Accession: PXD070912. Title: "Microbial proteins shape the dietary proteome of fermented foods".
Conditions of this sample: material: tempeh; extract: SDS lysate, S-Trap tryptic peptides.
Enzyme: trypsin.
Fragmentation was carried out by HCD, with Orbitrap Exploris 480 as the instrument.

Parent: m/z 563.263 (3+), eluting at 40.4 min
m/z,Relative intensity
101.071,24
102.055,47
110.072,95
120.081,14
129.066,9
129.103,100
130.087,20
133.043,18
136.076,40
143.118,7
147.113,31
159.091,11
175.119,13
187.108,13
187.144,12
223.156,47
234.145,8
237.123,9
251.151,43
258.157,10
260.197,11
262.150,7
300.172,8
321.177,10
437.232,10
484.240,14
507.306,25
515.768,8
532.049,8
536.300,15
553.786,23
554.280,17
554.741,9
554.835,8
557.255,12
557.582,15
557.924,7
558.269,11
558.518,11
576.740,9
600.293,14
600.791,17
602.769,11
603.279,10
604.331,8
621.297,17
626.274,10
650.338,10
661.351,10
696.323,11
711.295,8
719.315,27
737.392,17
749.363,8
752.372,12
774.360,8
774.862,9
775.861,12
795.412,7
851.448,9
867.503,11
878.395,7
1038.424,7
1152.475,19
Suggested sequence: HLWVNC[Carbamidomethyl]EQHYSSK
Match confidence: 99%
Marked peaks:
101.07 imm(Q)
102.06 imm(E)
110.07 imm(H)
129.10 y1-H2O
130.09 y1-NH3
133.04 imm(C(cam))
136.08 imm(Y)
147.11 y1
159.09 imm(W)
223.16 a2
234.15 y2
251.15 b2
300.17 int(LW)
321.18 y3
437.23 b3
484.24 y4
536.30 b4
557.26 p-H2O+++
557.58 p-NH3+++
576.74 y9++
602.77 b9++
621.30 y5
626.27 y10++
650.34 b5
719.32 y11++
749.36 y6
775.86 y12++
878.40 y7
1038.42 y8
1152.48 y9